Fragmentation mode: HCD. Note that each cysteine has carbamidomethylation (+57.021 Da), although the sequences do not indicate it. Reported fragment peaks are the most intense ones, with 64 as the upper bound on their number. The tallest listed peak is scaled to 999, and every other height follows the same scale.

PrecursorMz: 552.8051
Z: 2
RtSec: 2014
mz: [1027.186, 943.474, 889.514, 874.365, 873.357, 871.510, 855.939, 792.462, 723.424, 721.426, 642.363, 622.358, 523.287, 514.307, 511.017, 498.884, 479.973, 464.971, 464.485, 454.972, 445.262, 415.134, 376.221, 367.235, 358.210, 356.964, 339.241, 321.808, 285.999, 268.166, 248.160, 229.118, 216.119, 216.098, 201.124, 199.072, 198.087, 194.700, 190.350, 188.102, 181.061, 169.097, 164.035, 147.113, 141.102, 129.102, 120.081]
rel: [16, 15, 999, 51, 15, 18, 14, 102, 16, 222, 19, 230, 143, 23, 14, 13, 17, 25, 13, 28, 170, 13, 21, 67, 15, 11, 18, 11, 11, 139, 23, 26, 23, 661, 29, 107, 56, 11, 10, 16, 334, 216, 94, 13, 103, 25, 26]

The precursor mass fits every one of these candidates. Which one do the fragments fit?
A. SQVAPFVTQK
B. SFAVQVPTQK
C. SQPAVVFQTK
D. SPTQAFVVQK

C = SQPAVVFQTK. Count of matched b and y ions: 6 for A, 2 for B, 10 for C and 1 for D.

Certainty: 0.99
Identified fragments: y8 = 889.51 | b2 = 216.10 | y5 = 622.36 | y6 = 721.43 | internal PA = 169.10 | y8++ = 445.26 | y4 = 523.29 | internal PAV = 268.17 | b2-NH3 = 199.07 | internal PA-CO = 141.10 | y7 = 792.46 | internal PAVV = 367.24 | b2-H2O = 198.09 | immonium F = 120.08 | y1-H2O = 129.10 | y2 = 248.16 | internal PAVVF = 514.31 | y3 = 376.22 | internal PAVVFQ = 642.36 | y8-H2O = 871.51 | a2 = 188.10 | y3-H2O = 358.21 | y1 = 147.11